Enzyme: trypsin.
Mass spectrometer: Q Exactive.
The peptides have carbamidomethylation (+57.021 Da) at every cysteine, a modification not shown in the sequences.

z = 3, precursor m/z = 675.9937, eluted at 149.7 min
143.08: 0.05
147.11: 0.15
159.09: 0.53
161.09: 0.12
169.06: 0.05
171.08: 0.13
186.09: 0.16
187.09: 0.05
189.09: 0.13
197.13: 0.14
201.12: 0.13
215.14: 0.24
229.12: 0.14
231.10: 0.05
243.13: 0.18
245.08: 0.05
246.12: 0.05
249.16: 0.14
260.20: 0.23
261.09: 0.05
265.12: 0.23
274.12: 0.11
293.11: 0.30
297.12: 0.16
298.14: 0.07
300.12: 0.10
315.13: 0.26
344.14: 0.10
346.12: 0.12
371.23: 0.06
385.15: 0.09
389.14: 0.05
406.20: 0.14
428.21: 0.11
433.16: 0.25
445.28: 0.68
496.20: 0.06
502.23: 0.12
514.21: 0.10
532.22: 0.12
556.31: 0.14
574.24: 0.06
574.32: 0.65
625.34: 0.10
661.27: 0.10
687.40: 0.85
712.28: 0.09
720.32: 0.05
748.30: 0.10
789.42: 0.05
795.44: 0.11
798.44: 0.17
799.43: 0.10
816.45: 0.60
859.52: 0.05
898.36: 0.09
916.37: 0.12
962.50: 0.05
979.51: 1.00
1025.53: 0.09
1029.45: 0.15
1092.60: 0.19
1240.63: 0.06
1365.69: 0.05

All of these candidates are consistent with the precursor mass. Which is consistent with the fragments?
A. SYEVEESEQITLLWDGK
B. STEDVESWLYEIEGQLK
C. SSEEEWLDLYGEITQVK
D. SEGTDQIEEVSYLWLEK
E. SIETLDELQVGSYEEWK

The peptide is STEDVESWLYEIEGQLK (B). Counting the matched b and y ions gives 1 for A, 14 for B, 2 for C, 1 for D and 2 for E.

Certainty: 99%
Fragment matches: 147.11 is y1+, 159.09 is imm(W), 161.09 is a2+, 171.08 is b2-H2O+, 186.09 is internal GQ, 189.09 is b2+, 201.12 is internal VE-CO, 215.14 is internal EI-CO, 229.12 is internal VE, 231.10 is internal TE, 243.13 is internal EI, 245.08 is internal ED, 246.12 is internal SW-CO, 260.20 is y2+, 265.12 is internal YE-CO, 274.12 is internal SW, 293.11 is internal YE, 297.12 is internal EGQ-H2O, 300.12 is b3-H2O+, 315.13 is internal EGQ, 344.14 is internal EDV, 346.12 is internal TED, 371.23 is y3-NH3+, 406.20 is internal LYE, 428.21 is internal IEGQ, 433.16 is b4+, 445.28 is y4+, 502.23 is internal VESW, 514.21 is b5-H2O+, 532.22 is b5+, 556.31 is y5-H2O+, 574.32 is y5+, 661.27 is b6+, 687.40 is y6+, 748.30 is b7+, 798.44 is y7-H2O+, 799.43 is y7-NH3+, 816.45 is y7+, 916.37 is b8-H2O+, 979.51 is y8+, 1029.45 is b9-H2O+, 1092.60 is y9+, 1365.69 is y11+